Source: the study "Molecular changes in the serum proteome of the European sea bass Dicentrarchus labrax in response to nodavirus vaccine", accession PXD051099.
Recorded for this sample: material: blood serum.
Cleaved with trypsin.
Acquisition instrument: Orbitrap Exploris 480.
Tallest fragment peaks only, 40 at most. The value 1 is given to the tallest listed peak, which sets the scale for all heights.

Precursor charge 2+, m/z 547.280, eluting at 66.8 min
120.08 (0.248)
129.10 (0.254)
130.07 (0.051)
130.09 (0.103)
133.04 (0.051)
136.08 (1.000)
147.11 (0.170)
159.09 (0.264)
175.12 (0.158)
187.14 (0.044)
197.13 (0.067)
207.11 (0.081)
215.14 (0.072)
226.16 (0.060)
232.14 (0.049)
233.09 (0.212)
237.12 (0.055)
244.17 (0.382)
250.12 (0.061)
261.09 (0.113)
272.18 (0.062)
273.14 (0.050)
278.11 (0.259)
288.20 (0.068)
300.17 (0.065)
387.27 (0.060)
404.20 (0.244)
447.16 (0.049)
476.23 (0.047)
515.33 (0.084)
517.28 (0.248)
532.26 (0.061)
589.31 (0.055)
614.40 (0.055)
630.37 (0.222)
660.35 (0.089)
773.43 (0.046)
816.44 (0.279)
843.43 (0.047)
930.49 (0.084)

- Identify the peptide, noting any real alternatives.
  * YNWLLC(+57.02)PK [0.99]

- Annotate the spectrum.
  129.10  y1-H2O
130.09  y1-NH3
133.04  imm C(cam)
136.08  imm Y
147.11  y1
159.09  imm W
226.16  y2-H2O
244.17  y2
250.12  a2
261.09  b2-NH3
272.18  int. WL-CO
278.11  b2
300.17  int. WL
404.20  y3
447.16  b3-NH3
517.28  y4
630.37  y5
816.44  y6
930.49  y7

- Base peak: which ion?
  m/z: 136.08 | Ion: imm Y | Description: the immonium ion of tyrosine

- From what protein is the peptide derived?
  Alpha-2-macroglobulin (LOC127362163, A0A8P4KEH9), residues 934 to 941 (other genes whose proteins hold it: 13).

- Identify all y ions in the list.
  y1, y2, y3, y4, y5, y6 and y7.